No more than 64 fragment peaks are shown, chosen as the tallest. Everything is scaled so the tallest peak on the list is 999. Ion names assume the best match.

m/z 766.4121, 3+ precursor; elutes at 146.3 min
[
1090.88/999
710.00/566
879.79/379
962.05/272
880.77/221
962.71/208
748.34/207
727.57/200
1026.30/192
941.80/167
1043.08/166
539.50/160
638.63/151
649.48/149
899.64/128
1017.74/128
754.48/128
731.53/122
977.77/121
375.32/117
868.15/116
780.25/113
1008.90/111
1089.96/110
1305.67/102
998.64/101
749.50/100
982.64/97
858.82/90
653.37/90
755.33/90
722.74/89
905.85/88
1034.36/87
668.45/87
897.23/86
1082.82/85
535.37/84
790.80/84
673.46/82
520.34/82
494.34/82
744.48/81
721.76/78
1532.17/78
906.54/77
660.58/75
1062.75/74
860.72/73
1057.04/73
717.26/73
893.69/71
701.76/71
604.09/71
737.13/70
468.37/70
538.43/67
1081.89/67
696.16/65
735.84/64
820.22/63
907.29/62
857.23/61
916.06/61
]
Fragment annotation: 375.32 is y3; 538.43 is y4; 1043.08 is y17++; 539.50 is b5; 638.63 is b6; 899.64 is b8; 1062.75 is b9; 1305.67 is b11; 653.37 is b11++; 710.00 is b12++; 1532.17 is b13; 962.05 is b16++; 1026.30 is b17++; 1090.88 is b18++; 520.34 is y4-H2O; 977.77 is y16-H2O++; 1034.36 is y17-H2O++; 1081.89 is b18-H2O++; 879.79 is y7 or y14++
Candidate peptides:
1. VLINVVNFYENLLNNYKEV - 0.99
Chemical formula: C107H165N25O31
Monoisotopic mass: 2296.2103 Da
Matched intensity: 47%
Cleavages seen: 12 of 18
From protein: Hippurate hydrolase (hipO, A0A0H3K820)
Protein positions: 365-383
Protein's organism: Staphylococcus aureus
Observed mass: 2296.214 Da
Residues the ladder does not order: V1-L2, I3-V5, N7-F8, E10-N11

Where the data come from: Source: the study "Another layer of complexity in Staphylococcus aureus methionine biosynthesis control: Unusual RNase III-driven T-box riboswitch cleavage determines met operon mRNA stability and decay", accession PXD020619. Sample organism: Staphylococcus aureus subsp. aureus str. Newman. Digestion of the proteins employed trypsin. Fragmented by CID. MS2 resolution: low (0.5 m/z tolerance).